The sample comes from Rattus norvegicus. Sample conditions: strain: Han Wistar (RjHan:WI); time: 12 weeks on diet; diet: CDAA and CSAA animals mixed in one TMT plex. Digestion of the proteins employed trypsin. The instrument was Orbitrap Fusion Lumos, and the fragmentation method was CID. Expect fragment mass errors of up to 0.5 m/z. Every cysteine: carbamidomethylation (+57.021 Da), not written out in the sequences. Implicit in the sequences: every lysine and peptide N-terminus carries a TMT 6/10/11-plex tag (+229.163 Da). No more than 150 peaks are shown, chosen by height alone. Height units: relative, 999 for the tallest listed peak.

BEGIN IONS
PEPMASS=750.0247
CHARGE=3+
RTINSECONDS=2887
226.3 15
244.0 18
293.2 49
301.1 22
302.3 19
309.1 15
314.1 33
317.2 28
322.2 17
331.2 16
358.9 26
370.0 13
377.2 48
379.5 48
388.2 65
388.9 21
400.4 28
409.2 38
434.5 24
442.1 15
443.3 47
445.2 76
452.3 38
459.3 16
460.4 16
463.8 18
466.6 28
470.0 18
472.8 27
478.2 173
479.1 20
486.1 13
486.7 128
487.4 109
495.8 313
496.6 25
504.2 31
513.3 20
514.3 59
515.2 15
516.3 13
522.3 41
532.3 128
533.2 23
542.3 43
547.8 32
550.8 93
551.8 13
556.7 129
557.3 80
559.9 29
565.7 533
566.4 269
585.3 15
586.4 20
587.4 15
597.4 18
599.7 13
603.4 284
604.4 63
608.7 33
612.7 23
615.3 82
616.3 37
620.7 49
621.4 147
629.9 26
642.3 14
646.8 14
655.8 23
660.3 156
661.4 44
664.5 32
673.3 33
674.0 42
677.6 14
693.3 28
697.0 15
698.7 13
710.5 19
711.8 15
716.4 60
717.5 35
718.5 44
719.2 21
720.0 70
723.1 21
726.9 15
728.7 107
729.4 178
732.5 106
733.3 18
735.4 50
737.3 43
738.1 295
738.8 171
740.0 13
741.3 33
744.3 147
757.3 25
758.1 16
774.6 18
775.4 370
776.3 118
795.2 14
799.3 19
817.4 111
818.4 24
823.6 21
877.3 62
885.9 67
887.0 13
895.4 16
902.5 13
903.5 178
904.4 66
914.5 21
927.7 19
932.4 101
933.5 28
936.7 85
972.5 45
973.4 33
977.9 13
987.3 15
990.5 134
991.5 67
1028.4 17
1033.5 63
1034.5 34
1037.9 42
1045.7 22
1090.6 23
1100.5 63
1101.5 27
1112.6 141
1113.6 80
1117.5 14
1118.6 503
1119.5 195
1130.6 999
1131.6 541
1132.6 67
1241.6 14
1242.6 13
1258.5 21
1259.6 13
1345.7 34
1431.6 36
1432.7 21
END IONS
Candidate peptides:
* SQSAGDQSQPTDTTHTTTR 99%
Error: -1.9 ppm
Intensity explained: 63%
Protein: DnaJ (Hsp40) homolog, subfamily B, member 12 (Dnajb12, Q5FVC4)
Position in protein: 54-72
Precursor neutral mass: 2247.052 Da
Order not shown by the fragments: T17-R19
Peak annotations: 1130.6 is y10, 1131.6 is y10 isotope, 565.7 is y10++, 1118.6 is b9, 775.4 is b6, 495.8 is b8++, 603.4 is b4, 1119.5 is b9 isotope, 903.5 is b7, 478.2 is y4, 660.3 is b5, 744.3 is precursor-H2O+++, 1112.6 is y10-H2O, 990.5 is b8, 532.3 is b3, 776.3 is b6 isotope, 817.4 is y7, 932.4 is y8, 550.8 is b9-H2O++, 936.7 is b16++, 615.3 is y5, 1113.6 is y10-H2O isotope, 445.2 is b2, 885.9 is b15++, 991.5 is b8 isotope, 904.4 is b7 isotope, 1100.5 is b9-H2O, 1033.5 is y9, 604.4 is b4 isotope, 716.4 is y6, 514.3 is b3-H2O, 377.2 is y3, 972.5 is b8-H2O, 661.4 is b5 isotope, 616.3 is y5 isotope, 1431.6 is b12, 717.5 is y6 isotope, 1034.5 is y9 isotope, 1345.7 is y12, 673.3 is y12++, 933.5 is y8 isotope, 317.2 is b1, 629.9 is y11++, 818.4 is y7 isotope, 533.2 is b3 isotope, 823.6 is y15++, 1432.7 is b12 isotope, 586.4 is b4-NH3, 479.1 is y4 isotope, 515.2 is b3-H2O isotope